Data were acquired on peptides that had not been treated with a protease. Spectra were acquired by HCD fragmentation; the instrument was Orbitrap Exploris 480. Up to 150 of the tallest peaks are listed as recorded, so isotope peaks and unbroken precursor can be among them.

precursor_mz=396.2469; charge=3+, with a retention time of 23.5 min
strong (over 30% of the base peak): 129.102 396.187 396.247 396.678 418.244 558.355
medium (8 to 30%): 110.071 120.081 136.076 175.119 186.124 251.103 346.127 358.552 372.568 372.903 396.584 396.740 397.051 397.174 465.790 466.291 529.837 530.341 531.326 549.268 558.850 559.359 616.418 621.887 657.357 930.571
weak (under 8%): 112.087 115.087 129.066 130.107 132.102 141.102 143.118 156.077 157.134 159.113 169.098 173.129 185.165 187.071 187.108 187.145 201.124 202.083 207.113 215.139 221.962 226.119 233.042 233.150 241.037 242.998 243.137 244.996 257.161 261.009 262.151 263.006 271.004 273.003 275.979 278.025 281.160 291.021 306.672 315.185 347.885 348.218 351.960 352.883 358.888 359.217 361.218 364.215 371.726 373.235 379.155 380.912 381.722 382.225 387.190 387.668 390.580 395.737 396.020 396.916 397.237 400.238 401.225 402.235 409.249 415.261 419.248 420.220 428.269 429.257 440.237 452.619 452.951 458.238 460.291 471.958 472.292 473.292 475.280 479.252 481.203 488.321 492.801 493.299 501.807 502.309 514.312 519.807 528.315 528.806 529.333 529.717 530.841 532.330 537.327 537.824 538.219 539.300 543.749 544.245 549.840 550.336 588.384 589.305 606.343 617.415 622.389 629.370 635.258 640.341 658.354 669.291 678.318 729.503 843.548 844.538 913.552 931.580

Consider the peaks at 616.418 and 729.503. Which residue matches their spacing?
The step is 113.085; leucine or isoleucine (L/I) has residue mass 113.084 and matches it.

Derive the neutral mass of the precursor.
(m/z − 1.00728) × 3 = 1185.719 Da.

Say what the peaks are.
132.102  y1
233.150  y2
488.321  y4
616.418  y5
729.503  y6
843.548  y7
930.571  y8
465.790  y8^2
529.837  y9^2
558.355  y10^2
372.568  y10^3
129.066  b2
257.161  b3
458.238  b5
428.269  b8^2
528.315  b10^2
215.139  y2-18
913.552  y8-17
549.840  y10-17^2
120.081  b3-18^2
519.807  b10-17^2
390.580  precursor-17^3
396.247  precursor^3
112.087  immonium R-17
372.903  y10^3 13C
373.235  y10^3 13C2
396.584  precursor^3 13C
396.916  precursor^3 13C2
466.291  y8^2 13C
530.341  y9^2 13C
530.841  y9^2 13C2
550.336  y10-17^2 13C
617.415  y5 13C
931.580  y8 13C

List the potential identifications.
AGKSNLKRVTL (very high, 99%)
Probable co-eluting peptide: KKGEDVLGSVR/3 at m/z 396.56, with y1 175.119, y3 361.218, y4 418.244, y5 531.326, b6 657.357